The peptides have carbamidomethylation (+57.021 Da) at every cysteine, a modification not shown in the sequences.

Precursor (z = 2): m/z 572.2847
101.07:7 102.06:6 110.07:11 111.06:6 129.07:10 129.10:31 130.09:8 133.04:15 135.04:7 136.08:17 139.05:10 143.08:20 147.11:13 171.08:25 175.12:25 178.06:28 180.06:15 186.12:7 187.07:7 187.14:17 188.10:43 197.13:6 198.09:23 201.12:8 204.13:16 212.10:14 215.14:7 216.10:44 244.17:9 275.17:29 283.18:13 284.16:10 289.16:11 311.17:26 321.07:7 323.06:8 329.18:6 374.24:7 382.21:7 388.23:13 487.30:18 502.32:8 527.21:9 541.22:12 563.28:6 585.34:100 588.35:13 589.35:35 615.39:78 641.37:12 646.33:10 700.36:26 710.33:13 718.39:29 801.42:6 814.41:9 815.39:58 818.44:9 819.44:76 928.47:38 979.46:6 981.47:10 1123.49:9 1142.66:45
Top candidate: NTIN(+0.98)DPNVAGK
Assignment confidence: confident, 99%
Could also be: none found
Modified residues: deamidation on N4; Molecular formula: C47H78N14O19; Intensity explained: 41%; Bonds covered: 8 of 10; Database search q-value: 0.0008; Observed mass: 1142.555 Da; Residues whose order the peaks leave open: N1-T2, P6-N7
Annotated peaks: y1-H2O 129.10 | y1-NH3 130.09 | y1 147.11 | y2-H2O 186.12 | a2 188.10 | b2-H2O 198.09 | y2 204.13 | b2 216.10 | y3 275.17 | b3-H2O 311.17 | b3 329.18 | y4 374.24 | int. PNVA 382.21 | b5-H2O 541.22 | precursor-H2O(2+) 563.28 | y6 585.34 | y7 700.36 | y8 815.39 | y9 928.47

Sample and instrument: This one is from Trypanosoma brucei. Recorded for this sample: material: cells; time: bloodstream form. The digestion used trypsin. Run on Q Exactive. Fragment peaks have been charge-reduced to 1+ wherever their charge could be determined.